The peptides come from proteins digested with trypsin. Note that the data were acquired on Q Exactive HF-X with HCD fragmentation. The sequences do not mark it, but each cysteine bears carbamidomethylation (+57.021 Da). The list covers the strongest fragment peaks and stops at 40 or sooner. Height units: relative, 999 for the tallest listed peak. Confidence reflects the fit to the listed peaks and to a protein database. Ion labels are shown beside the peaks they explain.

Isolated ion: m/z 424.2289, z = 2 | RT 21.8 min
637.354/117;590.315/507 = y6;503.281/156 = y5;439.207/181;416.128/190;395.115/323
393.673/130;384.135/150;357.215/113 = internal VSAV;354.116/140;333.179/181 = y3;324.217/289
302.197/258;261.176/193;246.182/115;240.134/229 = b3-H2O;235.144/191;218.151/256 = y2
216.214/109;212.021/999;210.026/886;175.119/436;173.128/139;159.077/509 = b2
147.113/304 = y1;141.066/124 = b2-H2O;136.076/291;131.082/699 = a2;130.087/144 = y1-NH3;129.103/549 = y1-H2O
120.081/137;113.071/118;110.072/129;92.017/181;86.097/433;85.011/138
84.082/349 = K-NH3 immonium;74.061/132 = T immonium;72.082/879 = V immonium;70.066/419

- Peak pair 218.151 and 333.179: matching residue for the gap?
  The gap amounts to 115.028; the matching residue is aspartate (D) at residue mass 115.027.

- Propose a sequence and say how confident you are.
  GTVSAVDAK
Match probability: 99%
Other candidates: -

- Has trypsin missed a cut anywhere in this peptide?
  None.

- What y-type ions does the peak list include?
  y1, y2, y3, y5 and y6.

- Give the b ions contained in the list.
  b2.

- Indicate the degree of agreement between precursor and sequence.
  Calculated m/z: 424.2296; error: -1.7 ppm.